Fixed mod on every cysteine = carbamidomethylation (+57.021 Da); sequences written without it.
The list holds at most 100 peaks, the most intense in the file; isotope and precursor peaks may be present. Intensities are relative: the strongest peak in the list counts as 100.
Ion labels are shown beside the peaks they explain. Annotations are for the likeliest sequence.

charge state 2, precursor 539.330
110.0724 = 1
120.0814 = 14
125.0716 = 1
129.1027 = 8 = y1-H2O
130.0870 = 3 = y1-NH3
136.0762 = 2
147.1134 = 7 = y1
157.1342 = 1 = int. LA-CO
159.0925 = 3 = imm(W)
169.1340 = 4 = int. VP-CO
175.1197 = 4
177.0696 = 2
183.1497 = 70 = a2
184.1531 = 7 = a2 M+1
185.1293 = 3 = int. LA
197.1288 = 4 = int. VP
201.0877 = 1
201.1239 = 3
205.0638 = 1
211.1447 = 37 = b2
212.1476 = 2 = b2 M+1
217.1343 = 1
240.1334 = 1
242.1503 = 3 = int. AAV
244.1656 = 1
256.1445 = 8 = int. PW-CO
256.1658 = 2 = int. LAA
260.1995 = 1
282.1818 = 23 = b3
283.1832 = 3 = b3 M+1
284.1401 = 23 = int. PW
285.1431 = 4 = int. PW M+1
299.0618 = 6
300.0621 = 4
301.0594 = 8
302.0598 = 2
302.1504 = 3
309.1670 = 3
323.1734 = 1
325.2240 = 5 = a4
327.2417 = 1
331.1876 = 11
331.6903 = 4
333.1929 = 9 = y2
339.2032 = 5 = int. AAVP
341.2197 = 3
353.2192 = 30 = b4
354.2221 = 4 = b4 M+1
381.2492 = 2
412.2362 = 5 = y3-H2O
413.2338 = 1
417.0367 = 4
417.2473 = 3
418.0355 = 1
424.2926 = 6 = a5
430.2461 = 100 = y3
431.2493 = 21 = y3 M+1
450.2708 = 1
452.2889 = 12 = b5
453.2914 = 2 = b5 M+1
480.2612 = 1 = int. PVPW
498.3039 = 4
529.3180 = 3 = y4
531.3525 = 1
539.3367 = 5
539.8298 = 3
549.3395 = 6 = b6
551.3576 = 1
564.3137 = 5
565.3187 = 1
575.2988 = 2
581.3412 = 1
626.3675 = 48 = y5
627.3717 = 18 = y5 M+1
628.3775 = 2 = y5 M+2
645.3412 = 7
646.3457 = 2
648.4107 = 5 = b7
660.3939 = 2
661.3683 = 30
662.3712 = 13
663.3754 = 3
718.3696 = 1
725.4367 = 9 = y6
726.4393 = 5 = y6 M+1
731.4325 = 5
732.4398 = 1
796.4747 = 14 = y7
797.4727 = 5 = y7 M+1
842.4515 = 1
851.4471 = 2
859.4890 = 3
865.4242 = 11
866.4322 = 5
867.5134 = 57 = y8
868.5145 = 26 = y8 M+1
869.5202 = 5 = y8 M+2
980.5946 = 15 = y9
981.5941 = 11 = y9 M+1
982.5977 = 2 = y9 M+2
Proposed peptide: PLAAVPVPWK
Confidence: 90%
Modifications: none
Monoisotopic mass: 1076.6383 Da
From protein: Guanine nucleotide exchange factor for Rab-3A (RAB3IL1, Q8TBN0)
Species: Homo sapiens

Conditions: The biological material was derived from Homo sapiens. The experiment used HCD for fragmentation.